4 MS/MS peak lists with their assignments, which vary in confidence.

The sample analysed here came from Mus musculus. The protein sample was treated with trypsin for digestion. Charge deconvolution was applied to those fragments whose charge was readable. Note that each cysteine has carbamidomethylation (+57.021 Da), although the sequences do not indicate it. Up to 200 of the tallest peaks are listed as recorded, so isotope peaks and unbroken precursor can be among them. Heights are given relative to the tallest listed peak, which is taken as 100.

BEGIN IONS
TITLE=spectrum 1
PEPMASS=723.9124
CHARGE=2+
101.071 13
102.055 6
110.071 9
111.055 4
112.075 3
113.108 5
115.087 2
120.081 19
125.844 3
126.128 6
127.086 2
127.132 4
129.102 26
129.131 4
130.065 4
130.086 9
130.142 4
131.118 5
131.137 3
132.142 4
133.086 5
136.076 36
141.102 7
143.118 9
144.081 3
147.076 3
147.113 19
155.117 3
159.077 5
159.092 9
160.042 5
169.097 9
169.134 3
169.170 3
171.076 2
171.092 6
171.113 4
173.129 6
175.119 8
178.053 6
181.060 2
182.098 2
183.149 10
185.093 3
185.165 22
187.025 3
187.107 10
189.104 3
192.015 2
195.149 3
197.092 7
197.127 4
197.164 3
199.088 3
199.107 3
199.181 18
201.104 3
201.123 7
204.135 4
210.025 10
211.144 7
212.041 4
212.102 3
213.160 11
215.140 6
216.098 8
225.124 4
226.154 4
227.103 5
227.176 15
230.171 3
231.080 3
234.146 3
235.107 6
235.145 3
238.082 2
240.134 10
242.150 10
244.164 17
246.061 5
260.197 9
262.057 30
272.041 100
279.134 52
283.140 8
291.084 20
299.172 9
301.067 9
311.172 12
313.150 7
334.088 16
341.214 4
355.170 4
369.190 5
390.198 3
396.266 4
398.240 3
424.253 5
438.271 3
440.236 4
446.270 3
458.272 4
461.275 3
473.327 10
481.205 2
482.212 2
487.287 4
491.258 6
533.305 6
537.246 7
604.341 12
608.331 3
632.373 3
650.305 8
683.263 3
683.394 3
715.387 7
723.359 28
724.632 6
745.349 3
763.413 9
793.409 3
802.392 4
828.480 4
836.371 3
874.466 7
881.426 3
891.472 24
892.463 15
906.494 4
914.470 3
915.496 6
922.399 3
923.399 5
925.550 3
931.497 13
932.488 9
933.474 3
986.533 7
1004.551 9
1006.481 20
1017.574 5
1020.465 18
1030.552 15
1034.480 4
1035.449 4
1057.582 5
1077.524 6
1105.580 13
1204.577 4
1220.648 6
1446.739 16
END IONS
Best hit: LIYAASLLDSGVPK - 40% / other - 60%
Peak annotations: 129.102 -> y1-H2O+, 130.086 -> y1-NH3+, 136.076 -> imm Y, 147.113 -> y1+, 199.181 -> a2+, 226.154 -> y2-H2O+, 227.176 -> b2+, 244.164 -> y2+, 461.275 -> b4+, 487.287 -> y5+, 715.387 -> y7+, 828.480 -> y8+, 915.496 -> y9+, 986.533 -> y10+, 1057.582 -> y11+, 1220.648 -> y12+

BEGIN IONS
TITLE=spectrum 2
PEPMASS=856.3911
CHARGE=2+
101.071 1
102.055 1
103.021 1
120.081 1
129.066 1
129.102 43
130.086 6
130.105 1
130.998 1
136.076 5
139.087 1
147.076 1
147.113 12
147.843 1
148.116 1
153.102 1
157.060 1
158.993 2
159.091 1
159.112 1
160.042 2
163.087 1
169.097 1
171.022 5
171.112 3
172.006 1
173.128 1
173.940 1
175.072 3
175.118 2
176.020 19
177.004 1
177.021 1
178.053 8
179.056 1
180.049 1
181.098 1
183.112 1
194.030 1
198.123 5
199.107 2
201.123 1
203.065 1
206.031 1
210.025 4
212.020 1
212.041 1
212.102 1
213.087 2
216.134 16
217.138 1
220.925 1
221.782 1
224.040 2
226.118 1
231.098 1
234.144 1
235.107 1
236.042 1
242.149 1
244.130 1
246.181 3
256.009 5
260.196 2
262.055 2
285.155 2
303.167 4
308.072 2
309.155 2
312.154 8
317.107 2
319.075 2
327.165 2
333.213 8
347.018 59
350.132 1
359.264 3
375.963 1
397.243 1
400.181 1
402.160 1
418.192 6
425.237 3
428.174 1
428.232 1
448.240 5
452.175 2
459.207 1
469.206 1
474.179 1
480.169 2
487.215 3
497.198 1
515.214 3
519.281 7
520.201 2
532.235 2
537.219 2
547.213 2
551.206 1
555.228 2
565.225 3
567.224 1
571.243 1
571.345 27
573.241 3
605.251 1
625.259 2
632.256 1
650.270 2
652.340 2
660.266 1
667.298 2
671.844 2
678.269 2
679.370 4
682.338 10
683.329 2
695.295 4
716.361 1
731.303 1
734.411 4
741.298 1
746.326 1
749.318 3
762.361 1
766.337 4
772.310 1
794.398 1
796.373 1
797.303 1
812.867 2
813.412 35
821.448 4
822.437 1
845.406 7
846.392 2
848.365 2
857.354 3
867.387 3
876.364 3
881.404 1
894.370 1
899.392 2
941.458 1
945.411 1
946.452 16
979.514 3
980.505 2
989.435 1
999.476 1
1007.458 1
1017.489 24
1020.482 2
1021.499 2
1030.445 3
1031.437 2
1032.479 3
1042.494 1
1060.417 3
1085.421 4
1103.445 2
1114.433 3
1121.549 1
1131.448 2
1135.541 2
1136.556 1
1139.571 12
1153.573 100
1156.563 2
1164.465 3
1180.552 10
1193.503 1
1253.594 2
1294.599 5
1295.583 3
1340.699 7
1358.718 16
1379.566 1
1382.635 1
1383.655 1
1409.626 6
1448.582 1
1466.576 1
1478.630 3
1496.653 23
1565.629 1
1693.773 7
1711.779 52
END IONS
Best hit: SKSN(deam)NYATYYADSVK - 98%
Peak annotations: 129.102 -> y1-H2O+, 130.086 -> y1-NH3+, 130.105 -> y1-H2O+ iso1, 136.076 -> imm Y, 147.113 -> y1+, 148.116 -> y1+ iso1, 198.123 -> b2-H2O+, 199.107 -> b2-NH3+, 216.134 -> b2+, 217.138 -> b2+ iso1, 246.181 -> y2+, 285.155 -> b3-H2O+, 303.167 -> b3+, 317.107 -> int(SN(deam)N), 333.213 -> y3+, 350.132 -> int(YAD), 400.181 -> b4-H2O+, 418.192 -> b4+, 448.240 -> y4+, 480.169 -> int(SN(deam)NY), 515.214 -> b5-NH3+, 519.281 -> y5+, 532.235 -> b5+, 678.269 -> b6-NH3+, 682.338 -> y6+, 695.295 -> b6+, 749.318 -> b7-NH3+, 766.337 -> b7+, 812.867 -> y14++, 845.406 -> y7+, 867.387 -> b8+, 946.452 -> y8+, 999.476 -> y9-H2O+, 1017.489 -> y9+, 1030.445 -> b9+, 1180.552 -> y10+, 1193.503 -> b10+, 1294.599 -> y11+, 1379.566 -> b12+, 1409.626 -> y12+, 1448.582 -> b13-H2O+, 1478.630 -> y13-H2O+, 1496.653 -> y13+, 1711.779 -> precursor+

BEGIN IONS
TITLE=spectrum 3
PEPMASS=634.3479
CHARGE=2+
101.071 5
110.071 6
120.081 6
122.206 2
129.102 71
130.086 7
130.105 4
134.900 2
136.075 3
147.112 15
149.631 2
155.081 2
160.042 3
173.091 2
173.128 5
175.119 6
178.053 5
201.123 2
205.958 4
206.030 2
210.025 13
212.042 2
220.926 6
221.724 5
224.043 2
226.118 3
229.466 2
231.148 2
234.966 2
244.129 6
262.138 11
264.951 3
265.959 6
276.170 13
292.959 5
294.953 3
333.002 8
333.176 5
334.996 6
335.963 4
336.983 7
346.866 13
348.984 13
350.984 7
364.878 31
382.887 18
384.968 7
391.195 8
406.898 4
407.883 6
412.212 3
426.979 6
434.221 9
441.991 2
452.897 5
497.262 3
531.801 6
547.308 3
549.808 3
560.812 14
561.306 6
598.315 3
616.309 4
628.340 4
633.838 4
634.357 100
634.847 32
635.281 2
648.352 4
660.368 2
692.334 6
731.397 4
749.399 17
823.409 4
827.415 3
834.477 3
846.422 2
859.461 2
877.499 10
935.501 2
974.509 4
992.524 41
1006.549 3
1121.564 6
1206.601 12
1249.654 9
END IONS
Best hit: FKDKTTLTADK - 75% / other - 25%
Peak annotations: 120.081 -> imm F, 129.102 -> y1-H2O+, 130.086 -> y1-NH3+, 130.105 -> y1-H2O+ iso1, 147.112 -> y1+, 244.129 -> y2-H2O+, 262.138 -> y2+, 276.170 -> b2+, 333.176 -> y3+, 391.195 -> b3+, 434.221 -> y4+, 547.308 -> y5+, 560.812 -> y10++, 648.352 -> y6+, 731.397 -> y7-H2O+, 749.399 -> y7+, 834.477 -> b7+, 877.499 -> y8+, 935.501 -> b8+, 974.509 -> y9-H2O+, 992.524 -> y9+, 1006.549 -> b9+, 1121.564 -> b10+

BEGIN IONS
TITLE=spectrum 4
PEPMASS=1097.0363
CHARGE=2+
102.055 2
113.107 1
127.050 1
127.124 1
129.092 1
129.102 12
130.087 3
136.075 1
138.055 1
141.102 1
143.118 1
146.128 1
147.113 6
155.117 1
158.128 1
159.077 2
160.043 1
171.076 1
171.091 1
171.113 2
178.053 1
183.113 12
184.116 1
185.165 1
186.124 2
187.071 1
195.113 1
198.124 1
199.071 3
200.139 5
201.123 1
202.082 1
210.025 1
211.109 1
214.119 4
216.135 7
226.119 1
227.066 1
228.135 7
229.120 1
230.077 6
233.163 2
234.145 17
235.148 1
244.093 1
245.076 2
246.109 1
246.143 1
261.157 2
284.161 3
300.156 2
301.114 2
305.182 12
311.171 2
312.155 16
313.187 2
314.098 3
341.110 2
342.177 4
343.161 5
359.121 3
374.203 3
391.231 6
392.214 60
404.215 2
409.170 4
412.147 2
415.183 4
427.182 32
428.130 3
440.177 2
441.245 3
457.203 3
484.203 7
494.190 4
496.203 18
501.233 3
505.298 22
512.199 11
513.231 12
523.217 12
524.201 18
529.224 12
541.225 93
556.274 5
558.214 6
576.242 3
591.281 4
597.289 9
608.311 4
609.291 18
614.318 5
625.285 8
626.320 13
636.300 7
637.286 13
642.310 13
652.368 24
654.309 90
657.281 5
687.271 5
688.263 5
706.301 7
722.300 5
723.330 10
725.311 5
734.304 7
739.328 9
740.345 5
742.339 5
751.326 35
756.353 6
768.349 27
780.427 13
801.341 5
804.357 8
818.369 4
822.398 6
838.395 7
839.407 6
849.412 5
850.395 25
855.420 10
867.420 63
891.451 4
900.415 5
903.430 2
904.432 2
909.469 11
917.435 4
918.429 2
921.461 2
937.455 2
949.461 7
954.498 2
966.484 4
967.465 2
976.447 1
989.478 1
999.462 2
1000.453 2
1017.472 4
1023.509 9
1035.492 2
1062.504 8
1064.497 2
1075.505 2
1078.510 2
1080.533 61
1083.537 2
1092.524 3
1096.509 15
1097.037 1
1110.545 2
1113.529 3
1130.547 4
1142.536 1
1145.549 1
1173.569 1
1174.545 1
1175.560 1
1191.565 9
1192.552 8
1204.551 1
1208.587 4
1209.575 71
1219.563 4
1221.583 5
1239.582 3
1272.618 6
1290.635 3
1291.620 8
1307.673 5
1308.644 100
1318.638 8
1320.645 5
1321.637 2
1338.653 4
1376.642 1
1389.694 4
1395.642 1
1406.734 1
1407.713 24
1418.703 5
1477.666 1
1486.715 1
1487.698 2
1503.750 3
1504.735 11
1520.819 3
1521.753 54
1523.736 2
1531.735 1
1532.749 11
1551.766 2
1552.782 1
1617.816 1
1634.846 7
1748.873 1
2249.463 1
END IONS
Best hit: LGEDNINVVESNEQFISASK - 75% / other - 25%
Peak annotations: 102.055 -> imm E, 129.102 -> y1-H2O+, 130.087 -> y1-NH3+, 143.118 -> a2+, 147.113 -> y1+, 171.113 -> b2+, 216.135 -> y2-H2O+, 234.145 -> y2+, 235.148 -> y2+ iso1, 300.156 -> b3+, 305.182 -> y3+, 374.203 -> y4-H2O+, 392.214 -> y4+, 415.183 -> b4+, 501.233 -> a5+, 505.298 -> y5+, 512.199 -> b5-NH3+, 529.224 -> b5+, 614.318 -> a6+, 625.285 -> b6-NH3+, 642.310 -> b6+, 652.368 -> y6+, 739.328 -> b7-NH3+, 756.353 -> b7+, 780.427 -> y7+, 838.395 -> b8-NH3+, 855.420 -> b8+, 891.451 -> y8-H2O+, 909.469 -> y8+, 937.455 -> b9-NH3+, 954.498 -> b9+, 1023.509 -> y9+, 1083.537 -> b10+, 1092.524 -> y10-H2O+, 1097.037 -> precursor++, 1110.545 -> y10+, 1221.583 -> y11-H2O+, 1239.582 -> y11+, 1320.645 -> y12-H2O+, 1338.653 -> y12+, 1395.642 -> b13-H2O+, 1551.766 -> y14+, 1552.782 -> y14+ iso1